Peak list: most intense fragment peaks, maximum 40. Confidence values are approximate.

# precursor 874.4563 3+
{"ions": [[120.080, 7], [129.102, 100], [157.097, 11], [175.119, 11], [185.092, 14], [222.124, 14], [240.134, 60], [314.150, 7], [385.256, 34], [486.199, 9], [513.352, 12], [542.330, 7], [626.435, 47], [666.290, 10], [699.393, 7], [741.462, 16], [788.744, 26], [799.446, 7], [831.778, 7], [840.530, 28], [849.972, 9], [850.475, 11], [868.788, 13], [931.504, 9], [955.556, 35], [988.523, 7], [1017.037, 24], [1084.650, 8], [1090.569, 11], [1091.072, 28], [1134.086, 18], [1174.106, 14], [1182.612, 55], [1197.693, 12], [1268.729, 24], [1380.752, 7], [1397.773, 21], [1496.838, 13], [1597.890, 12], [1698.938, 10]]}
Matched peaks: 175.12 (y1+), 385.26 (y3+), 513.35 (y4+), 626.44 (y5+), 741.46 (y6+), 840.53 (y7+), 955.56 (y8+), 542.33 (y9++), 1197.69 (y10+), 1268.73 (y11+), 1397.77 (y12+), 699.39 (y12++), 1496.84 (y13+), 1597.89 (y14+), 799.45 (y14++), 1698.94 (y15+), 849.97 (y15++), 931.50 (y16++), 988.52 (y17++), 1017.04 (y18++), 1090.57 (y19++), 1134.09 (y20++), 1182.61 (y21++), 788.74 (y21+++), 1380.75 (y12-NH3+), 1174.11 (y21-NH3++), 240.13 (b2-H2O+), 868.79 (p-NH3+++), 157.10 (internal PS-CO), 185.09 (internal PS), 666.29 (internal PSFGNY), 120.08 (imm. F), 850.48 (y15++ isotope), 1091.07 (y19++ isotope)
Possible peptides:
- EKPSFGNYTTVEANKDVDLKPLR (0.99)
Elemental formula: C116H185N31O38
Share of listed intensity explained: 81%
Bond coverage: 20 of 22
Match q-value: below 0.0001
Measured neutral mass: 2620.347 Da

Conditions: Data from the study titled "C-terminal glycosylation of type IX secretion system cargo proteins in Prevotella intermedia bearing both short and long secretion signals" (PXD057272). The material is from Prevotella intermedia ATCC 25611 = DSM 20706. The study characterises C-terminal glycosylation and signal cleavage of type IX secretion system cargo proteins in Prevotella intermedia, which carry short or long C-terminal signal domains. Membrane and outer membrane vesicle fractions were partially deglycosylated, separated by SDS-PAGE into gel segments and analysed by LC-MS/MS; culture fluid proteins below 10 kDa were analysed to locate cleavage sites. The sample: strain: ATCC 25611; medium: brain-heart infusion and tryptic soy broth with hemin, vitamin K and cysteine; time: 24 h growth. The sample was digested using trypsin. The measurements were made on Orbitrap Fusion Lumos.